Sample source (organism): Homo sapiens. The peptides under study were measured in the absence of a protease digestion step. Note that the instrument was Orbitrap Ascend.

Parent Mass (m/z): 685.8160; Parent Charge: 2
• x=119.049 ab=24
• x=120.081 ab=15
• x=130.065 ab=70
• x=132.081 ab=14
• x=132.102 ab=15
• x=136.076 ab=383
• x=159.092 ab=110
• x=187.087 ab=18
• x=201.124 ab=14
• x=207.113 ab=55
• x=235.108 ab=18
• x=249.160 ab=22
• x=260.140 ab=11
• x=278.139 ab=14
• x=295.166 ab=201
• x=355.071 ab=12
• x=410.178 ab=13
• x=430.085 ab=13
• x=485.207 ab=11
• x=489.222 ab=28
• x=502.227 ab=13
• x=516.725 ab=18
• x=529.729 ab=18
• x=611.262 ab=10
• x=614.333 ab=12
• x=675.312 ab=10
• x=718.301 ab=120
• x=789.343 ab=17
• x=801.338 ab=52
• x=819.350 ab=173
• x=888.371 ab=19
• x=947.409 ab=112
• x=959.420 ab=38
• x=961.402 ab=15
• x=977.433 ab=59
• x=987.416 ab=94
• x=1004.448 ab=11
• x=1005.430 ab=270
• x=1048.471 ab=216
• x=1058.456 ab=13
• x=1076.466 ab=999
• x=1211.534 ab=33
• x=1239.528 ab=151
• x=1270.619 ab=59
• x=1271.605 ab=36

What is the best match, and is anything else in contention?
TRDETDTWAYI - firm

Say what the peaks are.
132.102 [y1+], 295.166 [y2+], 502.227 [b4+], 718.301 [b6+], 819.350 [b7+], 410.178 [b7++], 1005.430 [b8+], 1076.466 [b9+], 1239.528 [b10+], 801.338 [b7-H2O+], 987.416 [b8-H2O+], 1058.456 [b9-H2O+], 529.729 [b9-H2O++], 611.262 [b10-H2O++], 977.433 [a8+], 1048.471 [a9+], 1211.534 [a10+], 207.113 [internal AY-CO], 235.108 [internal AY], 136.076 [Imm-Y], 159.092 [Imm-W]

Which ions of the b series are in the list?
b4, b6, b7, b8, b9 and b10.

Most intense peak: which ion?
For m/z 1076.466, the assignment is b9+: the first 9 residues (TRDETDTWA), charge 1+.